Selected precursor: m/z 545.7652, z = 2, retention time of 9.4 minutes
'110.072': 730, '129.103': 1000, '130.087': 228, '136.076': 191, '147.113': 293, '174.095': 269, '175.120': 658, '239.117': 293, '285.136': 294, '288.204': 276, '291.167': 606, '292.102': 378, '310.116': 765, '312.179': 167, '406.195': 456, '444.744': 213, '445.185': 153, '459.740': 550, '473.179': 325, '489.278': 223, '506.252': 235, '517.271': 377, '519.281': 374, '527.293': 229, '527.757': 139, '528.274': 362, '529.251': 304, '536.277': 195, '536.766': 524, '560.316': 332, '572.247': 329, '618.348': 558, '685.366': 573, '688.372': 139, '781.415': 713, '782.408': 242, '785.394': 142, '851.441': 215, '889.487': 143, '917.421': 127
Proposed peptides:
1) GDHYVLN(deam)GSK, 99%
Formula: C47H71N13O17; Theoretical neutral mass: 1089.5091 Da; Share of listed intensity explained: 53%; Cleavages seen: 7 of 9; Measured neutral mass: 1089.516 Da; Stretches of unproven order: G1-D2, G8-S9
Identified fragments:
110.072 immonium H
129.103 y1-H2O
130.087 y1-NH3
136.076 immonium Y
147.113 y1
291.167 y3
292.102 b3-H2O
310.116 b3
406.195 y4
445.185 a4
459.740 y8++
473.179 b4
519.281 y5
572.247 b5
618.348 y6
781.415 y7

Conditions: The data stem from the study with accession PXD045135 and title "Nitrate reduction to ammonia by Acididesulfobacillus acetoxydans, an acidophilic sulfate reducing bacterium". Species sampled: Acididesulfobacillus acetoxydans. Acididesulfobacillus acetoxydans, an acidophilic sulfate reducer, was grown with nitrate or sulfate as electron acceptor to find enzymes of dissimilatory nitrate reduction to ammonium. Comparative proteomics of four biological replicates per condition was performed. Recorded for this sample: strain: DSM 29876; material: cells; medium: anoxic basal medium with glycerol and yeast extract; time: mid-exponential phase; treatment: nitrate as electron acceptor (20 mM nitrate). For digestion, trypsin was used. Fragmentation: HCD; instrument: Orbitrap Exploris 480.